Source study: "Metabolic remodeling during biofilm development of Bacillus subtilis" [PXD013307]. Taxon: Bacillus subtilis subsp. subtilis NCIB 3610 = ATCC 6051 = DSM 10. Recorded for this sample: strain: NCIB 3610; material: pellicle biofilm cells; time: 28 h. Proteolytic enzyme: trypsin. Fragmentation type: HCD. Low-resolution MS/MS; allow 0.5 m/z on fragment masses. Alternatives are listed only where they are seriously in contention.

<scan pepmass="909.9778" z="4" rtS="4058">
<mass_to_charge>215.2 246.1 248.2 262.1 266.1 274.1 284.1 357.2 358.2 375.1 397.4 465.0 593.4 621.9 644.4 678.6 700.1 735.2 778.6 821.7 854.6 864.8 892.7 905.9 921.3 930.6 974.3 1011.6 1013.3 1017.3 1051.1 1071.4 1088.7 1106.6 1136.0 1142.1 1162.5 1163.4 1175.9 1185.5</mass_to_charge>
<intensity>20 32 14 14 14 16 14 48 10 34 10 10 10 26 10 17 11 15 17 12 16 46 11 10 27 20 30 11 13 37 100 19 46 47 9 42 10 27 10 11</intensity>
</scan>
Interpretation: LTC[Carbamidomethyl]LTEMLDVHLADALIGDSLIGGAEQRPIWTK
Match confidence: 99%
Other possibilities: none found
Formula: C160H262N42O50S2
Calculated monoisotopic mass: 3635.8691 Da
Mass error: +3.6 ppm
Intensity explained: 55%
Protein: Uncharacterized peptidase YuxL (yuxL, P39839)
Residues: 280-312
Organism: Bacillus subtilis
Neutral mass: 3635.882 Da
Order not fixed by the main ion series: L1-T2, L4-T5, E6-L8, D9-H11, A13-D14, A15-L16, G18-D19, G24-E26, Q27-R28, I30-W31, T32-K33
Peak identities: b2 = 215.2, y2 = 248.2, y4^2 = 274.1, b3-18 = 357.2, b3-18 isotope = 358.2, b3 = 375.1, y7^2 = 465.0, y10^2 = 593.4, y11^2 = 621.9, y5 = 644.4, y12^2 = 678.6, y13^2 = 735.2, y14^2 = 778.6, y16^2 = 864.8, y25^3 = 892.7, y17^2 = 921.3, y19^2 = 1013.3, y28^3 = 1017.3, y30^3 = 1088.7, y21^2 = 1106.6, y22^2 = 1162.5, y10 = 1185.5